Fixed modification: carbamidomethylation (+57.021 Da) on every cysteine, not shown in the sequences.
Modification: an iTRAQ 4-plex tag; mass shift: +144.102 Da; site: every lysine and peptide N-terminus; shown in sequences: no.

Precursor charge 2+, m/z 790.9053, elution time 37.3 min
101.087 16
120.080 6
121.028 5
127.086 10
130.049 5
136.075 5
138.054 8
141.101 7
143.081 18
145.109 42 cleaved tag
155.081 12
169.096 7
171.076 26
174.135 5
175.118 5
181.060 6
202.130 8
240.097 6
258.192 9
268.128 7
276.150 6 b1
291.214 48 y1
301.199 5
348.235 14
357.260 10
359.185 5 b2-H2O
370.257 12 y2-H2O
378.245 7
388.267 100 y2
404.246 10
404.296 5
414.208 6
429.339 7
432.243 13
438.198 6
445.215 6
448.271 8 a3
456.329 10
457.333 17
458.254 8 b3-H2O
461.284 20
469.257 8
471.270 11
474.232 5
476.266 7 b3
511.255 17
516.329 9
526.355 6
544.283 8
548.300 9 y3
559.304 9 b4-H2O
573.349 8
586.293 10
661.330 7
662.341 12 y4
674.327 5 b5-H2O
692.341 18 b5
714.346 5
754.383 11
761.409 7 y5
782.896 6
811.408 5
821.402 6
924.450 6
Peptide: MTVTDQVNCPK
Confidence: 99%
Other possibilities: -
PTMs: only the fixed ones
Molecular formula: C60[13C]6H113N17[15N]2O21S2
Calculated mass: 1579.7942 Da
Order not shown by the fragments: T2-V3, T4-D5

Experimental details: Sampled organism(s): Homo sapiens. Experimental condition: material: brain vessel tissue; groups in itraq mix: control and three intracranial aneurysm subgroups (pooled). Proteins were subjected to digestion with trypsin. Instrument: LTQ Orbitrap (fragmentation by HCD).